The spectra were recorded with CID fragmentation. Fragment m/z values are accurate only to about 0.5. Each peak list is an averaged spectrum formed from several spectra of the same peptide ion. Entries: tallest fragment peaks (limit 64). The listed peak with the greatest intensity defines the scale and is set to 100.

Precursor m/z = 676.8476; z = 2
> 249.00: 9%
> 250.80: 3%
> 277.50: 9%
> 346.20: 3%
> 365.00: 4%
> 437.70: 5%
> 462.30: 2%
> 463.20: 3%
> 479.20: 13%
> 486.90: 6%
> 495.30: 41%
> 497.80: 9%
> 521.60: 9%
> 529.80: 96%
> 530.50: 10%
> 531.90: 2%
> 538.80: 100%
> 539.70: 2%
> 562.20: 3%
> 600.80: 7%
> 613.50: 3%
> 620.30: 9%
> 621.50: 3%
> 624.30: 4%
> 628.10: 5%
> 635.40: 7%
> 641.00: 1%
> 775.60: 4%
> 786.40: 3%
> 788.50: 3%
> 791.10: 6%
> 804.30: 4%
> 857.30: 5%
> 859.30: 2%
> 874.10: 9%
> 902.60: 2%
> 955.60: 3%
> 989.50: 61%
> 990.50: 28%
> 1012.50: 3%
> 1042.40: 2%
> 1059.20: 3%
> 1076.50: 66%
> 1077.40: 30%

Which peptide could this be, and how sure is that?
IYSPTQLANAM[+15.9949]K (0.99)

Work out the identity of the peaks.
249.00	a(2)
346.20	b(3)-H2O
365.00	y(3)
479.20	y(4)
495.30	y(9)²⁺
529.80	y(10)-H2O²⁺
538.80	y(10)²⁺
562.20	b(5)
620.30	y(11)²⁺
786.40	b(7)-NH3
857.30	b(8)-NH3
989.50	y(9)
990.50	y(9)+i
1042.40	b(10)-NH3
1076.50	y(10)
1077.40	y(10)+i

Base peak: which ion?
The signal at m/z 538.80 corresponds to y(10)²⁺, namely the last 10 residues (SPTQLANAMK), charge 2+.

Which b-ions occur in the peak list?
b5.

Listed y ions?
y3, y4, y9, y10 and y11.

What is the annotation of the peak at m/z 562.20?
m/z 562.20 corresponds to b(5), i.e. the first 5 residues (IYSPT), charge 1+.